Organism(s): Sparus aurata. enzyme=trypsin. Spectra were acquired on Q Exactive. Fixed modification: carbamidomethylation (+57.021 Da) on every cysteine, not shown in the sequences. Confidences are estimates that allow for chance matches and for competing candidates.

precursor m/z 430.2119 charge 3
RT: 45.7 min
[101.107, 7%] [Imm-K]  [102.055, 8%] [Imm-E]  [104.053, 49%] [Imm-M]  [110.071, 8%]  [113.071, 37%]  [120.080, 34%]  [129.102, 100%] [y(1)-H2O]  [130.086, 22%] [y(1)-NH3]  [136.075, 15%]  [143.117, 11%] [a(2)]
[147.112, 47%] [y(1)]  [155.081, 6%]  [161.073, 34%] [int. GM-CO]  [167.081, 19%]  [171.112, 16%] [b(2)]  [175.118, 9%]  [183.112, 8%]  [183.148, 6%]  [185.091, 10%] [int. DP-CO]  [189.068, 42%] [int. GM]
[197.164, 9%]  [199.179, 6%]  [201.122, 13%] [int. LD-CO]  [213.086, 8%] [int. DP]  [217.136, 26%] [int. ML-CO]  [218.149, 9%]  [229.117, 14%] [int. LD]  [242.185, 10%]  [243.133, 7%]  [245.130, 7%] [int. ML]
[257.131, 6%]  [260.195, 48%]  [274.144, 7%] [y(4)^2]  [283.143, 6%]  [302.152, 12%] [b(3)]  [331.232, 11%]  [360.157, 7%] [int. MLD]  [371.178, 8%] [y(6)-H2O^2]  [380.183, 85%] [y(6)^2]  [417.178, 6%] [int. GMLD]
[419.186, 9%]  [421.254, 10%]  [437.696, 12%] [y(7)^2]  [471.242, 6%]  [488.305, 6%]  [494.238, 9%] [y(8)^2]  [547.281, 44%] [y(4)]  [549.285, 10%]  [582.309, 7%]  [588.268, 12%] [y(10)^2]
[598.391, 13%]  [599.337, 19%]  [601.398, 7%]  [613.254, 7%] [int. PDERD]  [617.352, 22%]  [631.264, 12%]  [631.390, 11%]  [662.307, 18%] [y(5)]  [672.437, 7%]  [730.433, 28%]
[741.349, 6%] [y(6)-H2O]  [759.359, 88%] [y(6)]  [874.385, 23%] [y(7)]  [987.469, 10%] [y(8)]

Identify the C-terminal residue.
That is lysine (K).

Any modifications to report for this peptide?
None.

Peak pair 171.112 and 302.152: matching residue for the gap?
The residue matching the gap of 131.040 is methionine (M), residue mass 131.040.

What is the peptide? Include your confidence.
LGMLDPDERDK (secure, 99%)
Probably mixed in: KLELDLK, charge 2, m/z 429.77; its peaks: 242.185 -> b(2), 260.195 -> y(2), 488.305 -> y(4), 599.337 -> b(5), 617.352 -> y(5), 730.433 -> y(6)